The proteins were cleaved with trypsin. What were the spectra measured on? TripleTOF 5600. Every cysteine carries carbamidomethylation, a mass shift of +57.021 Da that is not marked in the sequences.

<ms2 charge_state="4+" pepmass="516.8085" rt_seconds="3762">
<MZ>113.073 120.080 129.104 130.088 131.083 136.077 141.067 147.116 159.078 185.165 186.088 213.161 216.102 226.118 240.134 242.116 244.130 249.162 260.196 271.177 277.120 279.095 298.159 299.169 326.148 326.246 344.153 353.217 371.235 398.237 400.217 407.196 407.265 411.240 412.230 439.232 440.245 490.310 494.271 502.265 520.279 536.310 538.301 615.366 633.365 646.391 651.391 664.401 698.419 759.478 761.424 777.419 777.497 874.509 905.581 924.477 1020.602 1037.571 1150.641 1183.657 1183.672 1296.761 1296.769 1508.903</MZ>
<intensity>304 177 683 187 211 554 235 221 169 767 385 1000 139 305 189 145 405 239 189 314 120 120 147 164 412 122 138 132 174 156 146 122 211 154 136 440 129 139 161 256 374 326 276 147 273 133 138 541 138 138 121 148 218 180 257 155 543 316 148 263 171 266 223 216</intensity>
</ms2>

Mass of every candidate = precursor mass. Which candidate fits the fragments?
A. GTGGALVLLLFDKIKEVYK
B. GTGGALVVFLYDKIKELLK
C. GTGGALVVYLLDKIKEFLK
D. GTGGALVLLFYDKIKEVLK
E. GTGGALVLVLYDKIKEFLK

Result: E, GTGGALVLVLYDKIKEFLK. A count of matched b and y ions gives 5 for A, 5 for B, 11 for C, 6 for D and 14 for E.

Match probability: 0.99
Identified fragments:
y2	260.196
y3	407.265
y4	536.310
y5	664.401
y6	777.497
y7	905.581
y8	1020.602
y9	1183.672
y10	1296.761
y11 2+	698.419
y12	1508.903
b2	159.078
b3	216.102
b5	344.153
y1-H2O	129.104
y1-NH3	130.088
y5-H2O	646.391
y6-H2O	759.478
b2-H2O	141.067
b5-H2O	326.148
b6-H2O	439.232
b7-H2O	538.301
b8-H2O	651.391
a2	131.083
int. GGA	186.088
int. GGAL	299.169
int. LVL	326.246
int. LYDK	520.279
F immonium	120.080
Y immonium	136.077